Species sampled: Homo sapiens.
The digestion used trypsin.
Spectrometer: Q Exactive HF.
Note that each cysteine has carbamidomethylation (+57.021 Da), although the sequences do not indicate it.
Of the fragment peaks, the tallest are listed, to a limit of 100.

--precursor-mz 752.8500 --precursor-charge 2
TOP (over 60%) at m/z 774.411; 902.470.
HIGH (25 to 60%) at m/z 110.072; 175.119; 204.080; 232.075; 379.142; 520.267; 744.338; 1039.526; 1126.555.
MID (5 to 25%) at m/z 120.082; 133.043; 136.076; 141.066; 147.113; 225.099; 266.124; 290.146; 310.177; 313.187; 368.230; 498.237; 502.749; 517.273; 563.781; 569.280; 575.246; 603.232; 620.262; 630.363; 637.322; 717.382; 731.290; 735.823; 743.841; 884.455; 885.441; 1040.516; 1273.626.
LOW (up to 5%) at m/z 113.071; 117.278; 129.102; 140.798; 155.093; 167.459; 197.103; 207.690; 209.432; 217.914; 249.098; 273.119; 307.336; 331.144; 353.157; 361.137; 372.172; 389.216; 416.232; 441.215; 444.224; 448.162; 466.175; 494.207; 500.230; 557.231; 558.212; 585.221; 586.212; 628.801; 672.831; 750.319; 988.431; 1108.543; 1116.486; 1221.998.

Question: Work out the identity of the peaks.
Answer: {"y1": 175.119, "y2": 290.146, "y3": 389.216, "y4": 517.273, "y5": 630.363, "y6": 717.382, "y7": 774.411, "y8": 902.470, "y9": 1039.526, "y9^2+": 520.267, "y10": 1126.555, "y10^2+": 563.781, "y11": 1273.626, "y11^2+": 637.322, "y12^2+": 672.831, "b2": 232.075, "b3": 379.142, "b4": 466.175, "b5": 603.232, "b6": 731.290, "b9": 988.431, "b10": 1116.486, "y2-NH3": 273.119, "y8-H2O": 884.455, "y8-NH3": 885.441, "y10-H2O": 1108.543, "y11-NH3^2+": 628.801, "b3-H2O": 361.137, "b4-H2O": 448.162, "b5-H2O": 585.221, "a1": 133.043, "a2": 204.080, "precursor-H2O^2+": 743.841, "precursor-NH3^2+": 744.338, "int. SH-CO": 197.103, "int. SH": 225.099, "int. HQ": 266.124, "int. SHQ": 353.157, "imm H": 110.072, "imm F": 120.082}

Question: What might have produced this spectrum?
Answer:
1. CAFSHQGSIQVDR, 99%